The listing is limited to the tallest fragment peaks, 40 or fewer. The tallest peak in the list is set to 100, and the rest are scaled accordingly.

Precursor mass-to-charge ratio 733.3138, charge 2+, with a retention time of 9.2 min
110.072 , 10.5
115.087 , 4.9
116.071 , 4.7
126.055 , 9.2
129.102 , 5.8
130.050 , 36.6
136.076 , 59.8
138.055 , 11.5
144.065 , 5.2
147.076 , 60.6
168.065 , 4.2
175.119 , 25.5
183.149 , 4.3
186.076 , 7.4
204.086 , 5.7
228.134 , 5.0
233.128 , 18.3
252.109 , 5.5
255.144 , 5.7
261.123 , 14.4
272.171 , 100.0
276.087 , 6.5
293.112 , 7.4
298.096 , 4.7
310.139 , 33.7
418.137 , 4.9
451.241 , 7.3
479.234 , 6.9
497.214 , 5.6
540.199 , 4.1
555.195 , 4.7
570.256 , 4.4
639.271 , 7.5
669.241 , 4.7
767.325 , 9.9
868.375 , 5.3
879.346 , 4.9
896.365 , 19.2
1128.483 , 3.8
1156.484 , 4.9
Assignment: VQNHC[Carbamidomethyl]QEPYYQ - 99%
PTMs: carbamidomethylation on C5 | Formula: C63H88N18O21S | Precursor mass error: +2.6 ppm | Matched intensity: 63% | Bond coverage: 8 of 10 | Source protein: Complement C1r subcomponent-like protein (C1RL, Q9NZP8) | Protein positions: 191-201 | Observed mass: 1464.613 Da
Marked peaks: 110.07 (H immonium), 130.05 (y1-NH3), 136.08 (Y immonium), 147.08 (y1), 228.13 (b2), 233.13 (internal-PY-CO), 252.11 (internal-NH), 261.12 (internal-PY), 293.11 (y2-NH3), 298.10 (internal-HC[Carbamidomethyl]), 310.14 (y2), 418.14 (internal-C[Carbamidomethyl]QE), 451.24 (a4), 479.23 (b4), 497.21 (b8^2), 540.20 (internal-QNHC[Carbamidomethyl]), 555.20 (internal-HC[Carbamidomethyl]QE), 570.26 (y4), 639.27 (b5), 767.33 (b6), 868.38 (a7), 879.35 (b7-NH3), 896.37 (b7), 1128.48 (a9), 1156.48 (b9)

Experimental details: This one is from Homo sapiens. Protease for the digest: trypsin. The fragmentation method was HCD, and the measurements were made on Q Exactive.